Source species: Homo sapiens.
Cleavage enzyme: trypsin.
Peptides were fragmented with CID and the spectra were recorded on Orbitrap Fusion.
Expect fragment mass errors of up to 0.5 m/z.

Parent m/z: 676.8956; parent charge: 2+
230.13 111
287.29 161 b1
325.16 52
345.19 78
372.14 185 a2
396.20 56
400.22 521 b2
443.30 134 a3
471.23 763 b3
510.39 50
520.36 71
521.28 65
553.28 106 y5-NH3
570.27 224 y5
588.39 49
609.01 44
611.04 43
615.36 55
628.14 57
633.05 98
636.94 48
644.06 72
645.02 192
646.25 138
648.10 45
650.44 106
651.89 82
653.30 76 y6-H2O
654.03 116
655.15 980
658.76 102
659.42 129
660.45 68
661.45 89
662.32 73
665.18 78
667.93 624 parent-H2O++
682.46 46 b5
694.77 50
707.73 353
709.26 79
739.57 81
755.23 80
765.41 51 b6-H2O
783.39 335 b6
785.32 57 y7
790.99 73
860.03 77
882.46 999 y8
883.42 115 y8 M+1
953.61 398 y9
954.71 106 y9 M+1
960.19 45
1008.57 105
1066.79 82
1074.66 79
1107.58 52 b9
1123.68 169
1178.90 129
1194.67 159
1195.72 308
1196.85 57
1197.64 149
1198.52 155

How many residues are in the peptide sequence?
Its length is 11 residues.

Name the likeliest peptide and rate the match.
(tmt)-GLAPNTPGK(ac)AR (prob. 99%)

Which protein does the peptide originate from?
Protein regulator of cytokinesis 1 (PRC1, O43663), residues 476 to 486.

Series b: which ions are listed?
b1, b2, b3, b5, b6 and b9.

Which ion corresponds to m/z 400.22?
Ion: b2. m/z: 400.22. Corresponds to the first 2 residues (GL), charge 1+.

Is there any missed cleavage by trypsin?
No missed sites.